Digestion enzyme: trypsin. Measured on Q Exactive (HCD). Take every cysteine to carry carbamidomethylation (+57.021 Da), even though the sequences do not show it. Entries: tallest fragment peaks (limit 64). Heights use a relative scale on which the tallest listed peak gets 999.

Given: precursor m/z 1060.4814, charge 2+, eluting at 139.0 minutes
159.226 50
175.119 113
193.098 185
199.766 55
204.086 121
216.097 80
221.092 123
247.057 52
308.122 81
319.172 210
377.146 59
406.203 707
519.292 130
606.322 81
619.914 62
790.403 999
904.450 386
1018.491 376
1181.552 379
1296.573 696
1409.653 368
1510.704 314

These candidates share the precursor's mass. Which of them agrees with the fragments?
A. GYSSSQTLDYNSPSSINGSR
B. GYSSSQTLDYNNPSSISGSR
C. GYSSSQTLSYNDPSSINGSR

B

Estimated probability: 99%
Fragment assignments:
175.119	y1
193.098	a2
216.097	internal SQ
221.092	b2
308.122	b3
319.172	y3
377.146	b4-H2O
406.203	y4
519.292	y5
606.322	y6
790.403	y8
904.450	y9
1018.491	y10
1181.552	y11
1296.573	y12
1409.653	y13
1510.704	y14